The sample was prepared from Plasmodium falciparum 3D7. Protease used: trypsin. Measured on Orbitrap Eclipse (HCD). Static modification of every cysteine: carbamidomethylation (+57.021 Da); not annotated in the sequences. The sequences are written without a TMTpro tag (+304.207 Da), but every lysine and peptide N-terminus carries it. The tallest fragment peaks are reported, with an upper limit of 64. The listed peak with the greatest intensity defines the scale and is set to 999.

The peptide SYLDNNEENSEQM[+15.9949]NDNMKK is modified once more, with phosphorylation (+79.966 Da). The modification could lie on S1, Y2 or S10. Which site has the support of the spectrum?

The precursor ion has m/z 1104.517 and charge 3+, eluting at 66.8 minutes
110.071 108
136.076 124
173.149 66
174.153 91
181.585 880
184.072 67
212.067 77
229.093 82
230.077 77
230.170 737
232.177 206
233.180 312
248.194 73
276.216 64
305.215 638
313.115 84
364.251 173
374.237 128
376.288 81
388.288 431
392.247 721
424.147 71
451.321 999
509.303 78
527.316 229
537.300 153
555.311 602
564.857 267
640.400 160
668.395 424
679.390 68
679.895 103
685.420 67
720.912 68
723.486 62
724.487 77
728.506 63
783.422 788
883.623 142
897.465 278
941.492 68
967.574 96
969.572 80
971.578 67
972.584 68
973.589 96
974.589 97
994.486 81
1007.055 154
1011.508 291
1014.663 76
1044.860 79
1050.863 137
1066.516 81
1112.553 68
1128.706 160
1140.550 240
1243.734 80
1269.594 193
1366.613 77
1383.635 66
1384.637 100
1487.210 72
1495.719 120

The modification sits at S10, so the peptide is SYLDNNEENS[+79.9663]EQM[+15.9949]NDNMKK. The fragment evidence, b2 at 555.311, b3 at 668.395 and b4 at 783.422, agrees with S10 but not with Y2. For b1 at 392.247, b2 at 555.311 and b4 at 783.422, S10 gives a match and placement on S1 gives none.

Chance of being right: 99%
Assignments:
136.076: immonium Y
229.093: internal NN
230.077: internal DN
305.215: whole tag
364.251: a1
392.247: b1
451.321: y1
527.316: a2
537.300: b2-H2O
555.311: b2
564.857: y4++
640.400: a3
668.395: b3
679.390: y6++
679.895: y6++ 13C
783.422: b4
883.623: y2
897.465: b5
994.486: b6-NH3
1011.508: b6
1014.663: y3
1112.553: a7
1128.706: y4
1140.550: b7
1243.734: y5
1269.594: b8
1366.613: b9-NH3
1383.635: b9
1384.637: b9 13C